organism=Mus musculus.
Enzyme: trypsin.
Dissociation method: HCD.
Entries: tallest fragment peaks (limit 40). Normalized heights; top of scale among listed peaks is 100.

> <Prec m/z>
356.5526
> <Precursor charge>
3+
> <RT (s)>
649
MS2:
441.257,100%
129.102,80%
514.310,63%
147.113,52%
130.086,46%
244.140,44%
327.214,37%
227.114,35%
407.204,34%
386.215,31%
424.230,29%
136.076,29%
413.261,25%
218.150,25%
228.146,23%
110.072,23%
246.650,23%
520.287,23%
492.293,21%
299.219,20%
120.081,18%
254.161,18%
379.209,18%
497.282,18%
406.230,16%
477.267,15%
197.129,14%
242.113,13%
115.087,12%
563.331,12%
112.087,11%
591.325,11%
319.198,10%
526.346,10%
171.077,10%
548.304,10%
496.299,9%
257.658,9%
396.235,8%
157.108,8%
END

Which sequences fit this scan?
RAVNLPRNK - 99%

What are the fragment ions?
y1 at 147.113 | y4 at 514.310 | y4++ at 257.658 | b2 at 228.146 | b3 at 327.214 | b4 at 441.257 | y1-H2O at 129.102 | y1-NH3 at 130.086 | y4-H2O at 496.299 | y4-NH3 at 497.282 | b4-NH3 at 424.230 | a3 at 299.219 | a4 at 413.261 | imm R-NH3 at 112.087

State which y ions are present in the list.
y1 and y4.

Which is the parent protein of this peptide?
Phosphatidylinositol 4-phosphate 3-kinase C2 domain-containing subunit alpha (Pik3c2a, Q61194), residues 606 to 614.